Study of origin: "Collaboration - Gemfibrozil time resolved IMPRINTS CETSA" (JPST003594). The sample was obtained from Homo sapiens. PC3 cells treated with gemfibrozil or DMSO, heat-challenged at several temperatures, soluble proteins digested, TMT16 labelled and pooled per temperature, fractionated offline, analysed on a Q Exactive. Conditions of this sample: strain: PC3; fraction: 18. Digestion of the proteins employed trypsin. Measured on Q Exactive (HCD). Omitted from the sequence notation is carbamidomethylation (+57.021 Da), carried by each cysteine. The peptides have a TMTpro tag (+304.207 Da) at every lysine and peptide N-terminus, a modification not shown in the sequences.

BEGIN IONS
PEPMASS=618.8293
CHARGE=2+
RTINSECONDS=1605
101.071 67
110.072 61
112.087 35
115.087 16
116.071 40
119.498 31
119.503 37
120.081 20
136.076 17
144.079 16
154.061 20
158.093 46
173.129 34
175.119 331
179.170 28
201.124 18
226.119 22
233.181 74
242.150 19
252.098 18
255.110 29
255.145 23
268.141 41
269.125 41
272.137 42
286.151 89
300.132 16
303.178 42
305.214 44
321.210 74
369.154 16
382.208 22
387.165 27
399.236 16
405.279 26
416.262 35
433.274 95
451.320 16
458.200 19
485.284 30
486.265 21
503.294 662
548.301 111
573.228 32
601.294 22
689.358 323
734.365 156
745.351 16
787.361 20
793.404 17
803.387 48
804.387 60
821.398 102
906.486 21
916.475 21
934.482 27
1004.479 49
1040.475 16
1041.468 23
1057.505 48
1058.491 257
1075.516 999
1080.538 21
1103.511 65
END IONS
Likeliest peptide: QDADSLQR
Confidence: almost certain
Mods: only the fixed ones
Chemical formula: C44[13C]7H86N14[15N]2O19
Matched intensity: 53%
Backbone bonds with an ion: 6 of 7
Protein match: Farnesyl pyrophosphate synthase (FDPS, P14324)
Taxon: Homo sapiens
Order not shown by the fragments: A3-D4
Fragment assignments: 503.29 = y4 | 175.12 = y1 | 689.36 = y6 | 734.37 = b4 | 548.30 = b2 | 821.40 = b5 | 433.27 = b1 | 286.15 = y2-NH3 | 101.07 = imm(Q) | 804.39 = y7 | 803.39 = b5-H2O | 158.09 = y1-NH3 | 305.21 = intact tag | 303.18 = y2 | 112.09 = imm(R-NH3) | 416.26 = y3 | 173.13 = int SL-CO | 485.28 = y4-H2O | 934.48 = b6 | 405.28 = a1 | 601.29 = y5-NH3 | 906.49 = a6 | 486.27 = y4-NH3 | 916.48 = b6-H2O | 787.36 = y7-NH3 | 242.15 = int LQ | 201.12 = int SL | 793.40 = a5 | 399.24 = y3-NH3